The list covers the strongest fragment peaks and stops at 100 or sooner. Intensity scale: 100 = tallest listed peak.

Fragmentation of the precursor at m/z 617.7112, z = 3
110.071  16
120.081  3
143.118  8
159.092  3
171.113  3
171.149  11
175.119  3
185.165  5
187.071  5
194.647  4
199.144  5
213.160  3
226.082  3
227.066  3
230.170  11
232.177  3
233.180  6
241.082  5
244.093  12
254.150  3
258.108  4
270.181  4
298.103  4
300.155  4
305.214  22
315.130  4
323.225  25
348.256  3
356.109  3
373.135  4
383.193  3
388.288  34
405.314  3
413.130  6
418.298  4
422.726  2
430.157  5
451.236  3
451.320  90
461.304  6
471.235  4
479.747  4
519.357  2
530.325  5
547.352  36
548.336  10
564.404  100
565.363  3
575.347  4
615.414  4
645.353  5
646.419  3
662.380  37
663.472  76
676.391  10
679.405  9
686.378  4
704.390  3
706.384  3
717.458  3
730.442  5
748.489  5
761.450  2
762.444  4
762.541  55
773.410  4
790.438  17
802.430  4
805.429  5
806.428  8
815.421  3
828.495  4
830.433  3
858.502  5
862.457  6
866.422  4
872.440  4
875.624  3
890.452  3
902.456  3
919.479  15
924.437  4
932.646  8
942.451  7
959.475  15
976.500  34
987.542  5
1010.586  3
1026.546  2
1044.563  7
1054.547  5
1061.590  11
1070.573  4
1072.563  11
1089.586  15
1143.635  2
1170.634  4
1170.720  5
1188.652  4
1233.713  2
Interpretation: NK[TMTpro]DQEGIVVLK[TMTpro], 99%
Modified residues: a TMTpro tag on K2 and a TMTpro tag on K11
Calculated mass: 1850.1122 Da
Share of listed intensity explained: 69%
Cleavages seen: 9 of 10
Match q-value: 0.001
Protein's organism: Rattus norvegicus
Order not shown by the fragments: N1-K2
Marked peaks: internal GI-CO 143.118 | internal GI 171.113 | internal VV-CO 171.149 | internal IV-CO 185.165 | internal EG 187.071 | internal VV 199.144 | internal IV 213.160 | internal DQ 244.093 | internal QE 258.108 | internal GIV 270.181 | internal EGI 300.155 | intact tag 305.214 | internal QEG 315.130 | internal DQE 373.135 | internal DQEG 430.157 | b5-H2O^2 451.236 | y1 451.320 | b6-H2O^2 479.747 | a2 519.357 | b2-NH3 530.325 | b2 547.352 | internal K[TMTpro]D 548.336 | y2 564.404 | b3-NH3 645.353 | b3 662.380 | y3 663.472 | internal K[TMTpro]DQ 676.391 | a4 762.444 | y4 762.541 | b4-NH3 773.410 | b4 790.438 | y5 875.624 | b5-NH3 902.456 | b5 919.479 | y6 932.646 | b6-NH3 959.475 | b6 976.500 | a7 1061.590 | b7-NH3 1072.563 | b7 1089.586 | b8-H2O 1170.634 | b8 1188.652

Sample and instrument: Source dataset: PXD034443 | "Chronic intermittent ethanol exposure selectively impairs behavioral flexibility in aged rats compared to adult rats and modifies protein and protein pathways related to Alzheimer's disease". Biological source: Rattus norvegicus. Experimental condition: material: hippocampus; time: aged (70 weeks old at start); tmt mix: ethanol gavage and water gavage rats; fraction: 24. enzyme=trypsin. Run on Q Exactive HF.